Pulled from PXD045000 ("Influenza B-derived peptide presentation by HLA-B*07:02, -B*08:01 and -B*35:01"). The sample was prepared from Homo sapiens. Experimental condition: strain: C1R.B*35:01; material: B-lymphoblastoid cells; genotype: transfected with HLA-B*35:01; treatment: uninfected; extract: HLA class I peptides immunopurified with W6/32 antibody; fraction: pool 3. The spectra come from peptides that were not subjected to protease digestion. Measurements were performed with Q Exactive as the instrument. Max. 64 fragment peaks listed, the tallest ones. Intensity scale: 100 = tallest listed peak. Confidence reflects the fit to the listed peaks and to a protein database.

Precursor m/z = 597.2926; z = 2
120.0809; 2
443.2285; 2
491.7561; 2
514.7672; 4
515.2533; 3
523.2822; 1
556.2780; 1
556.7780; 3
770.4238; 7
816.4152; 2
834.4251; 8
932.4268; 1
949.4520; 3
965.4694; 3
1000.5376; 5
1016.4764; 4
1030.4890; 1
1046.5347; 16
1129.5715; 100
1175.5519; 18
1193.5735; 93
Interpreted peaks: y6+ = 834.4251, y7+ +D = 949.4520, b8++ = 514.7672, y6-CH4SO+ = 770.4238, y6-H2O+ = 816.4152, y7-NH3+ = 932.4268, precursor+ = 1193.5735, immonium F = 120.0809
Putative IDs:
1) FPDQEVRRM[Oxidation] 0.90
Chemical formula: C50H80N16O16S; Calculated mass: 1192.5659 Da; Precursor mass error: +4.0 ppm; Matched intensity: 43%; Bonds covered: 3 of 8; Source protein: Phosphatidylinositol 4-phosphate 3-kinase C2 domain-containing subunit beta (PIK3C2B, O00750); Protein's organism: Homo sapiens; Precursor neutral mass: 1192.571 Da; Stretches of unproven order: F1-P2, Q4-R8